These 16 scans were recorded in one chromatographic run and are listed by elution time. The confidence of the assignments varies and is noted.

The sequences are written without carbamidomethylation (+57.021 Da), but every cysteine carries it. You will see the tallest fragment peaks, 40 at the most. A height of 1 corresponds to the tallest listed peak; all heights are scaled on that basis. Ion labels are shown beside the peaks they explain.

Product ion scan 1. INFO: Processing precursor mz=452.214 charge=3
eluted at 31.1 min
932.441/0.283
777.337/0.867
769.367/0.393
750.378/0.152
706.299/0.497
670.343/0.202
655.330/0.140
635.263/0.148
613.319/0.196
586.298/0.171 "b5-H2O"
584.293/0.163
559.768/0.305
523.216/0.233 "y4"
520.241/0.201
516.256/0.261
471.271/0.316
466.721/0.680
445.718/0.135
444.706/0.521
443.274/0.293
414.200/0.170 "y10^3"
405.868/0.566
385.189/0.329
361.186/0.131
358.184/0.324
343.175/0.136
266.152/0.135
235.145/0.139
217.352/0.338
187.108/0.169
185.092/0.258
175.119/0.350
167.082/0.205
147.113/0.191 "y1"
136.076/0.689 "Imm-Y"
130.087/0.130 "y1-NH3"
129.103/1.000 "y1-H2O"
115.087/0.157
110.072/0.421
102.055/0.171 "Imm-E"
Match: NPTYKEVCSEK, probability 60%

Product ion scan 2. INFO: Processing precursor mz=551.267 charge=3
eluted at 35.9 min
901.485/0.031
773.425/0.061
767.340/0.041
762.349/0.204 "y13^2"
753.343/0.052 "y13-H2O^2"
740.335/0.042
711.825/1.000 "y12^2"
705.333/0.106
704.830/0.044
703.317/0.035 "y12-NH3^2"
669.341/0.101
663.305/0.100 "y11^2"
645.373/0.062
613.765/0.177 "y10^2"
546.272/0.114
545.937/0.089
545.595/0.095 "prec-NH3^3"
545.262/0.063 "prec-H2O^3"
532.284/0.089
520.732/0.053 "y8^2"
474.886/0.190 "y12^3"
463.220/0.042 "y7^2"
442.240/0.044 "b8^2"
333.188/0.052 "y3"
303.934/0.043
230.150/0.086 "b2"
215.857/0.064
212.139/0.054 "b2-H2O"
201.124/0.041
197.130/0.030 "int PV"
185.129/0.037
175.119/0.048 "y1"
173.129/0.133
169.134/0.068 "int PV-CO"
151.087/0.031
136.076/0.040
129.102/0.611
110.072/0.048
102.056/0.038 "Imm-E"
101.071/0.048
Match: KTPVGEDRFCEASR, probability 99%
Modified residues: only the fixed ones; Source protein: 182 kDa tankyrase-1-binding protein (Tnks1bp1, P58871); Organism: Mus musculus
Likely interfering peptide: LSQQLAQASR (2+), giving 201.124 is b2, 532.284 is y5, 645.373 is y6, 773.425 is y7, 901.485 is y8

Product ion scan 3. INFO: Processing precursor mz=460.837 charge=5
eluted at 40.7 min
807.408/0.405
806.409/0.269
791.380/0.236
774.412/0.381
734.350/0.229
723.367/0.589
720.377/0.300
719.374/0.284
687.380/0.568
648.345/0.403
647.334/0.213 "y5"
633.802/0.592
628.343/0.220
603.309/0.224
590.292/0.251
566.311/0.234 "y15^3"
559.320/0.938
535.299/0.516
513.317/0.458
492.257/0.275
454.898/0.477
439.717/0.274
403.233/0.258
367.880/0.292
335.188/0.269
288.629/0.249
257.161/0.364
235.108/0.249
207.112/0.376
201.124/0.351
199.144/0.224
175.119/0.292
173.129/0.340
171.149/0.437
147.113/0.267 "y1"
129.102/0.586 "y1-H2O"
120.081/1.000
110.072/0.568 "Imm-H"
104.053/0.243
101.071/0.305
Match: HVDDHPPKAVEEVTVEKNEK, probability 60%

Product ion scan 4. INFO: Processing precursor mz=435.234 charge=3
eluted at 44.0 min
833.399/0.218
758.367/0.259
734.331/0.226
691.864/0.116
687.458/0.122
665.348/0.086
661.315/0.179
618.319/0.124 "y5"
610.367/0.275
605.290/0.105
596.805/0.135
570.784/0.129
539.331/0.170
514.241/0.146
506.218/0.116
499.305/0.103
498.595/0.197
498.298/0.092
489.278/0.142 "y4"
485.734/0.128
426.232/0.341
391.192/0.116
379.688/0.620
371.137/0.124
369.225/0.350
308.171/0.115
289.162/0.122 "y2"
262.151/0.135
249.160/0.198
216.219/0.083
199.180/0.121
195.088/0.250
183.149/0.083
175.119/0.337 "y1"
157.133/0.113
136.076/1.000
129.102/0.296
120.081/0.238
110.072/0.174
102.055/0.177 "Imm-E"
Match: KLSEVEESINR, probability 90%
Modified residues: none; Source protein: COMM domain-containing protein 1 (Commd1, Q8K4M5); Organism: Mus musculus

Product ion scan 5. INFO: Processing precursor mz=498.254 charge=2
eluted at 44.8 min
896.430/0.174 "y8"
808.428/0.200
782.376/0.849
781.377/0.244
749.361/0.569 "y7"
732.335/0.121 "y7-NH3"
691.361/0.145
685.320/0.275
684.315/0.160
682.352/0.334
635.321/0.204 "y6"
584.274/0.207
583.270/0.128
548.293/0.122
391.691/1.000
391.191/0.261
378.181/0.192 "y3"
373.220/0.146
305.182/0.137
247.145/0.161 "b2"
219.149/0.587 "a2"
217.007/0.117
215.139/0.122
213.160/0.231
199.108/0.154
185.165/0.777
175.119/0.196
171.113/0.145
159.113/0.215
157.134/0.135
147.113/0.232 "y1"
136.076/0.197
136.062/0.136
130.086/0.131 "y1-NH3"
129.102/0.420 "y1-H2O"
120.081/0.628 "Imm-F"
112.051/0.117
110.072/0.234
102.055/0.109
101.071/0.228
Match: VFNSGICAK, probability 99%
Modified residues: only the fixed ones; Source protein: GTPase IMAP family member 4 (Gimap4, Q99JY3); Organism: Mus musculus

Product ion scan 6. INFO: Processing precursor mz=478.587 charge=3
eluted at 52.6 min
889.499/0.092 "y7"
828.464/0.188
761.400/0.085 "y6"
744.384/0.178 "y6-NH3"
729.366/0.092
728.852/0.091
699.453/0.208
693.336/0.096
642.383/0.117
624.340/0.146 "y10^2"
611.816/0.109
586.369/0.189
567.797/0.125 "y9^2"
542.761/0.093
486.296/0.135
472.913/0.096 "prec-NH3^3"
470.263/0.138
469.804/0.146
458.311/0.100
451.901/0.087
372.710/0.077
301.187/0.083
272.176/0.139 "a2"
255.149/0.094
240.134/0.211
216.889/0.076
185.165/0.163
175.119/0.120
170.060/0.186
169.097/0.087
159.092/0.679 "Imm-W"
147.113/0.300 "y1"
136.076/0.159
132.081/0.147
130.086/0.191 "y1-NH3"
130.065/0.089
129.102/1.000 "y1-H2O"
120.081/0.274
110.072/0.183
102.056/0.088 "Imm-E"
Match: WLNMKDEELKK, probability 99%
Modified residues: none

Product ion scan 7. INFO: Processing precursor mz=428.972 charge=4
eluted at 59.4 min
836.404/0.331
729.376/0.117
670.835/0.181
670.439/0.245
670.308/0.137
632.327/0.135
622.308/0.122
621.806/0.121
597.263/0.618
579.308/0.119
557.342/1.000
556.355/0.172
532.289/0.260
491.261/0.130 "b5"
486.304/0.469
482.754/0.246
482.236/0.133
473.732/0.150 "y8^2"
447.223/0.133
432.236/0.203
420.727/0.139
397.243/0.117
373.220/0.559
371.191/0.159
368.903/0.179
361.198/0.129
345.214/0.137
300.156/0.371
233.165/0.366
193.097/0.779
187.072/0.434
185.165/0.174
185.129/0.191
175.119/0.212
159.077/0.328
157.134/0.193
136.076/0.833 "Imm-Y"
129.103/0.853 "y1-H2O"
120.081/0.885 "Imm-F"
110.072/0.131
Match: KAFSGYLGPDESKWK, probability 60%

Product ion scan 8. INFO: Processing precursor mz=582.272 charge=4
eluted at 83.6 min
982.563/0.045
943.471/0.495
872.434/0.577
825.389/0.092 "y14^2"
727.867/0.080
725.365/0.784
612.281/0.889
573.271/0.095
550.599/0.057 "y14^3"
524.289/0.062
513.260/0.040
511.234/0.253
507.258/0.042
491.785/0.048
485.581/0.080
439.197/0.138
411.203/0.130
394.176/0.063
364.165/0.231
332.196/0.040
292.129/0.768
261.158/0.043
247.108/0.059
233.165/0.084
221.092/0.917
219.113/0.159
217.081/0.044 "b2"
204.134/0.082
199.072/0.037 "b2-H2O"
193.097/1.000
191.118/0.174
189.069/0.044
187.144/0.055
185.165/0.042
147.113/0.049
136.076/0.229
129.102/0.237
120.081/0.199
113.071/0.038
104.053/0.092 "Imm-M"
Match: ESMDTIDQATHLVEQAHNMR, probability 50%

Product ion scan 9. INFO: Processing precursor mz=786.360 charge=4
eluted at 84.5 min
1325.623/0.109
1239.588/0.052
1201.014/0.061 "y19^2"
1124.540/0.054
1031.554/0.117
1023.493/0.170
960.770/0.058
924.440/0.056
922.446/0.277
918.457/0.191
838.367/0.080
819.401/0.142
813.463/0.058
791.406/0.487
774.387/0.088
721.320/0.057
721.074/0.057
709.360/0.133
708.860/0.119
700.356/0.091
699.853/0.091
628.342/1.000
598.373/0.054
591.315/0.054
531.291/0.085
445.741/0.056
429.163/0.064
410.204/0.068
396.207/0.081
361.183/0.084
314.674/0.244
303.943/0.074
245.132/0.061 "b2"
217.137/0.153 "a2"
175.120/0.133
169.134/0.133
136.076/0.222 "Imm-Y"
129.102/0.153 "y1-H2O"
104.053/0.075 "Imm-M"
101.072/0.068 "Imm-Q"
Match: LMQQLQDLEECREELDADEYEETKK, probability 60%
Likely interfering peptide: KDLYANNVLSGGTTMYPGIADR (3+), giving 175.120 is y1, 361.183 is y3, 531.291 is y5, 591.315 is b5, 628.342 is y6, 791.406 is y7, 819.401 is b7, 922.446 is y8, 1023.493 is y9, 1031.554 is b9, 1124.540 is y10, 1325.623 is y13

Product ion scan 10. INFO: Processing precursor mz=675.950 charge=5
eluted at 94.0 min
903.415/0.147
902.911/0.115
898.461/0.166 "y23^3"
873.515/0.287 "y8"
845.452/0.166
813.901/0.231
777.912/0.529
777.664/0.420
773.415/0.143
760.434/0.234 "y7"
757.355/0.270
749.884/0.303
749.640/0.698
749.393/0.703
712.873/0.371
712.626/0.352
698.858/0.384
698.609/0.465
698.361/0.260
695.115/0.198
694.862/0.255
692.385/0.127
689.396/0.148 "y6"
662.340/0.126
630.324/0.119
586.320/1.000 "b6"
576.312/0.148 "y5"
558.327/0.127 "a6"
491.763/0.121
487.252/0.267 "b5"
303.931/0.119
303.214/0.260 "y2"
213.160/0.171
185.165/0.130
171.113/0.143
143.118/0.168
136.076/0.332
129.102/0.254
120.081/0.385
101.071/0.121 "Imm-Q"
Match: KSEAAVPPWVESHDEETIQQQILALSADKR, probability 90%
Modified residues: none; Source protein: Synapse-associated protein 1 (Syap1, Q9D5V6); Organism: Mus musculus

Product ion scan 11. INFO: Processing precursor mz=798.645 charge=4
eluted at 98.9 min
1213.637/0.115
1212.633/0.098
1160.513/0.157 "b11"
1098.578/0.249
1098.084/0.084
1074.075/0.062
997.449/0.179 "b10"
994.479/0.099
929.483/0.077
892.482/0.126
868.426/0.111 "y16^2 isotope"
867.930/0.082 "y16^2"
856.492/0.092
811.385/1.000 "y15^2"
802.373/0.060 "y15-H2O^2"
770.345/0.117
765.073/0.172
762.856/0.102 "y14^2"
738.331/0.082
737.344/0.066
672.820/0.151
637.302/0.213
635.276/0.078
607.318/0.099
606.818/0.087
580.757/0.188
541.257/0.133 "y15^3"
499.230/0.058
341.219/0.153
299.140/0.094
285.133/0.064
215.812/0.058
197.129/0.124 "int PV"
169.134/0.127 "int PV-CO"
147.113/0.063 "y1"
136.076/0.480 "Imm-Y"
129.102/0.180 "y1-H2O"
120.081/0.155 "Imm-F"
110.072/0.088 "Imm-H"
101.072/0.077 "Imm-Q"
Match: SPEEGAETPVYLALLPPDAEGPHGQFVQDK, probability 60%

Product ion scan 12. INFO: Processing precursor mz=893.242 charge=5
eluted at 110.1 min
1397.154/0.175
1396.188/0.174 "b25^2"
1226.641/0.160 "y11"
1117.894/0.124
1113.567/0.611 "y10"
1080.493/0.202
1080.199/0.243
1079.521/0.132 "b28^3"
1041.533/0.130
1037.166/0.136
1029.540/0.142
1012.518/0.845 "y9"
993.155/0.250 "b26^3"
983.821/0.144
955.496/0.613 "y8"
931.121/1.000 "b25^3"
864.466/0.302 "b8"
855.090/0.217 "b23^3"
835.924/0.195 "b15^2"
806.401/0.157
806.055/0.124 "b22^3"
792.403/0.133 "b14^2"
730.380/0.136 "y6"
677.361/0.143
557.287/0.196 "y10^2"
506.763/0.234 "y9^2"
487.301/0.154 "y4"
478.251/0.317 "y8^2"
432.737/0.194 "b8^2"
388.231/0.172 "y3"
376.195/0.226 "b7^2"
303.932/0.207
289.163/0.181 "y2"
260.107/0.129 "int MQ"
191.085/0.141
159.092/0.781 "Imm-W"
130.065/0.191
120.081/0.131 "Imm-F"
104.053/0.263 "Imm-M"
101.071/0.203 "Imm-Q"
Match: ARGETVHLPCTFTLSPEDHGPLFIDWMQLTGPQNEVVNR, probability 90%
Modified residues: only the fixed ones; Source protein: CAR-like soluble protein (Gm1123, Q1RME4); Organism: Mus musculus

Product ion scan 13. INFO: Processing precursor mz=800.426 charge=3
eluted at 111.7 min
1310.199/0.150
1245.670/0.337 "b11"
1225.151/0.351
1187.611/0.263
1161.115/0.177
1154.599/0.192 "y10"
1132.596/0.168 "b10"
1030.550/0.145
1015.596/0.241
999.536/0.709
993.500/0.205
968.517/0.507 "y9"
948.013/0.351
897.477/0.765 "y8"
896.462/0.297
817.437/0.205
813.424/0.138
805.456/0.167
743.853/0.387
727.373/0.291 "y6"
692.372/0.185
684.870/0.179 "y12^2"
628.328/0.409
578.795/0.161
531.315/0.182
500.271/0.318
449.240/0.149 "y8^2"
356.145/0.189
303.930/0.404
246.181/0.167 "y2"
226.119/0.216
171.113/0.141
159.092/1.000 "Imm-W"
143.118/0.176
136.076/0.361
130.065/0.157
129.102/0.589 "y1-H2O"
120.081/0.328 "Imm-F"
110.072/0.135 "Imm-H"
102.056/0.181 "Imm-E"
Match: FGLDLKLEDTLWAGLTDQHVK, probability 90%
Modified residues: none; Source protein: 3-ketoacyl-CoA thiolase, mitochondrial (Acaa2, Q8BWT1); Organism: Mus musculus

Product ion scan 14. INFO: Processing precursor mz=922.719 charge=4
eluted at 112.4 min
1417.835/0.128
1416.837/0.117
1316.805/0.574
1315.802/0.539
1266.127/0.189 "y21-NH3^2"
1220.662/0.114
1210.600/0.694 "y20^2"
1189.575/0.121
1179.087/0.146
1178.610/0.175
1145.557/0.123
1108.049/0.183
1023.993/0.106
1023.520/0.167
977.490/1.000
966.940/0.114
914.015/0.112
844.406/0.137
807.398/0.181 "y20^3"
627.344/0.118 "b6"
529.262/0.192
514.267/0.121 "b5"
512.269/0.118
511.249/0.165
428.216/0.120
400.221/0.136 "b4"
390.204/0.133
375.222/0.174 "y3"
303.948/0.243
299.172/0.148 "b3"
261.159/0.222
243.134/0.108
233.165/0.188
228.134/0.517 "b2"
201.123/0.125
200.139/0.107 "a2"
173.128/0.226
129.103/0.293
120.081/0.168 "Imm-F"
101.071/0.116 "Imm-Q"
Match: LNATNIELATVQPGQNFHM[Oxidation]FTKEELEEVIKDI, probability 60%

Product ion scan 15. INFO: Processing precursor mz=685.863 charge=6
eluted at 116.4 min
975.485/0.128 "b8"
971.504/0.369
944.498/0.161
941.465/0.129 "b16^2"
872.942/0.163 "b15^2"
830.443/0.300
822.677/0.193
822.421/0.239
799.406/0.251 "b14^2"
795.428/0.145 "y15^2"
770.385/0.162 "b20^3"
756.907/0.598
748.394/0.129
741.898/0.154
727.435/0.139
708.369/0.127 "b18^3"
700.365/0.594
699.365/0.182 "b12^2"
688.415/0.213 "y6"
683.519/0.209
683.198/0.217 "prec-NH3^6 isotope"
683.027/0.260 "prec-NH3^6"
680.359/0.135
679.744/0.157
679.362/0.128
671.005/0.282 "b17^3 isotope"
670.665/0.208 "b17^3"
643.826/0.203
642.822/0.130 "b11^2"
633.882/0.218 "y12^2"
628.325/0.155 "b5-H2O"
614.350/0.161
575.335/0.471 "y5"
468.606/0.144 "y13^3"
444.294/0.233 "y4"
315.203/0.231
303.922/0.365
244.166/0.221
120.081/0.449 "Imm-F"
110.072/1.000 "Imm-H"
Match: VFRNETLDATHLAEFHQIEGVIADHGLTLGHLMGVLR, probability 90%
Modified residues: none; Source protein: Phenylalanine--tRNA ligase alpha subunit (Farsa, Q8C0C7); Organism: Mus musculus
Likely interfering peptide: KAFEEAEKNAPAIIFIDELDAIAPK (4+), giving 244.166 is y2, 315.203 is y3, 614.350 is y6, 727.435 is y7, 971.504 is y9

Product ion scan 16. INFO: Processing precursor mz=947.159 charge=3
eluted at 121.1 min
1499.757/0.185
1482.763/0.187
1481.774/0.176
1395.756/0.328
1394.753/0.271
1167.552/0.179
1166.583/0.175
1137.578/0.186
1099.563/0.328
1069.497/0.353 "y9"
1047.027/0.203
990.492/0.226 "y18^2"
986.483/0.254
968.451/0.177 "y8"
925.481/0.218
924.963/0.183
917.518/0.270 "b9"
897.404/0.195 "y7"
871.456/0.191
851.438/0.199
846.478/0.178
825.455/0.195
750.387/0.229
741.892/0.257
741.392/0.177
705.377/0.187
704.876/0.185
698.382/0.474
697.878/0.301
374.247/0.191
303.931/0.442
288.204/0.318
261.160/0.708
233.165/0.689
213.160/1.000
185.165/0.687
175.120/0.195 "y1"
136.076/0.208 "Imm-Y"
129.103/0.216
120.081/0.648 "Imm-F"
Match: KLSSPSLFGNDIVDALLTAEYQTSNR, probability 60%

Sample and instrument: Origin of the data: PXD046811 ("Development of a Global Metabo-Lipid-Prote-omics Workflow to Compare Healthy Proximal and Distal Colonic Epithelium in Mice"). Derived from Mus musculus. MTBE/MeOH/NH4Cl extraction; protein pellet lysed in urea, reduced, alkylated, trypsin digested, C18 desalted; nanoLC Q Exactive HF-X, DDA, positive mode. Cleaved with trypsin. Instrument: Q Exactive HF-X; fragmentation: HCD.